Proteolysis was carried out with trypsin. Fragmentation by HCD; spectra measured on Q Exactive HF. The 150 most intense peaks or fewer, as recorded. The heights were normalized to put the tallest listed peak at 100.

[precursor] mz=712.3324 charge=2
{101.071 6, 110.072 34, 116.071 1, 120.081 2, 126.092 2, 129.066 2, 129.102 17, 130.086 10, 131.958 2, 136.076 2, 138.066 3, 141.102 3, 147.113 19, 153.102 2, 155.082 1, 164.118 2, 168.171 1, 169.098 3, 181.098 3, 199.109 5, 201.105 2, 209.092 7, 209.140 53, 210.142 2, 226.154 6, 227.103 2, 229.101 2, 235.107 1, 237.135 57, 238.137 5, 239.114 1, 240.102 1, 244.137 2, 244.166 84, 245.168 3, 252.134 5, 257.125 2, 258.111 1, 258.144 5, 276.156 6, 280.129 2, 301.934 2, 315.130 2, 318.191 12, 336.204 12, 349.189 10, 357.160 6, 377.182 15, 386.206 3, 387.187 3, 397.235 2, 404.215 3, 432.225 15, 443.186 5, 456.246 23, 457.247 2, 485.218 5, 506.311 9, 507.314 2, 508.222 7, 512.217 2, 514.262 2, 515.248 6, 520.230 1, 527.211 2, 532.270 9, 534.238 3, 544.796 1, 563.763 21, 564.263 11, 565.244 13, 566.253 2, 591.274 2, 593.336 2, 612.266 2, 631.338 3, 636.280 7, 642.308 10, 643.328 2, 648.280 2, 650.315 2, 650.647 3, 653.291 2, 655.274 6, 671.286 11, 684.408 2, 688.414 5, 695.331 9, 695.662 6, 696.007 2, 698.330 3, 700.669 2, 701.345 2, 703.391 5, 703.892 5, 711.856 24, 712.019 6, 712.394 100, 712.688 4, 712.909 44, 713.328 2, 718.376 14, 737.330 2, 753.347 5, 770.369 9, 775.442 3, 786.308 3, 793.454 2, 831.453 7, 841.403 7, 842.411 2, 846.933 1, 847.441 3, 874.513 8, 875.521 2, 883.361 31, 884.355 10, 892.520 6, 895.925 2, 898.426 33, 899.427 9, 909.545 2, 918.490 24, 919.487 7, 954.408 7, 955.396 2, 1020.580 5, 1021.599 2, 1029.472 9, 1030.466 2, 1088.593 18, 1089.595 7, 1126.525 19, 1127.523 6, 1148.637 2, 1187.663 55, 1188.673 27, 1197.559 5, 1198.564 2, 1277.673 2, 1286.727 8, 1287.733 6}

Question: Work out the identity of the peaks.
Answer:
- 244.17: y2
- 898.43: y9
- 456.25: y4
- 563.76: y11++
- 147.11: y1
- 1126.53: y11
- 129.10: y1-H2O
- 377.18: b4-H2O
- 565.24: b6-H2O
- 564.26: y11++ iso1
- 130.09: y1-NH3
- 642.31: y6
- 1029.47: y10
- 899.43: y9 iso1
- 770.37: y7
- 841.40: y8
- 636.28: b7-H2O
- 508.22: b5-H2O
- 209.09: b2-H2O
- 101.07: immonium Q
- 1127.52: y11 iso1
- 226.15: y2-H2O
- 357.16: internal-APMG
- 485.22: internal-PMGAQ
- 1197.56: y12
- 753.35: y7-NH3
- 199.11: a2
- 245.17: y2 iso1
- 1198.56: y12 iso1
- 227.10: b2
- 1030.47: y10 iso1
- 842.41: y8 iso1
- 257.13: internal-GAQ
- 280.13: b3-H2O
- 315.13: internal-QGE
- 457.25: y4 iso1

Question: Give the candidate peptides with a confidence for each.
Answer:
#1 EPAPMGAQGEPDPK	99%

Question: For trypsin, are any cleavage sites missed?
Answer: No site was missed.

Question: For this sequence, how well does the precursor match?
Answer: Theory gives m/z 712.3297; the error is then +3.7 ppm.